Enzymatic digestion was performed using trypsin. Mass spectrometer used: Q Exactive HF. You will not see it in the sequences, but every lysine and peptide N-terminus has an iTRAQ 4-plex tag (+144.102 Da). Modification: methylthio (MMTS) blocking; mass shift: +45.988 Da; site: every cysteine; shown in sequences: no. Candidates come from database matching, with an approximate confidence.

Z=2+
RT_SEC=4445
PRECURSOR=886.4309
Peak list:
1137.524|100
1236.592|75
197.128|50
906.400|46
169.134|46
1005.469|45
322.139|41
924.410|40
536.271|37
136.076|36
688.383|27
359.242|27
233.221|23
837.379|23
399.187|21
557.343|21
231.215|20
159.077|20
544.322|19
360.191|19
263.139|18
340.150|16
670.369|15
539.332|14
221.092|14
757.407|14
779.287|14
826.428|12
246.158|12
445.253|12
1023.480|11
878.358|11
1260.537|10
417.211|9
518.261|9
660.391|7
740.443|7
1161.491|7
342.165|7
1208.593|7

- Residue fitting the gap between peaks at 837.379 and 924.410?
  The two peaks differ by 87.031; this matches serine (S), residue mass 87.032.

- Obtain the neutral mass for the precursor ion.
  Computed: 1770.847 Da. Method: (m/z − 1.00728) × 2.

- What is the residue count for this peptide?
  The peptide is 15 residues long.

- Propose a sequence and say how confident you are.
  #1 TLPTMCSVNVPVYGT | firm

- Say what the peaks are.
  1137.524 = b9+; 1236.592 = b10+; 197.128 = int VP; 906.400 = b7-H2O+; 169.134 = int VP-CO; 1005.469 = b8-H2O+; 322.139 = y3-H2O+; 924.410 = b7+; 536.271 = y5+; 136.076 = Imm-Y; 688.383 = b5+; 359.242 = b2+; 837.379 = b6+; 557.343 = b4+; 159.077 = y2-H2O+; 360.191 = int PVY; 263.139 = int VY; 340.150 = y3+; 670.369 = b5-H2O+; 539.332 = b4-H2O+; 221.092 = int YG; 246.158 = b1+; 1023.480 = b8+; 417.211 = int PVYG; 518.261 = y5-H2O+; 660.391 = a5+; 1208.593 = a10+

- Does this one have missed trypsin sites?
  None present.

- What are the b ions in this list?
  b1, b2, b4, b5, b6, b7, b8, b9 and b10.

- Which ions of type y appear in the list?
  y3 and y5.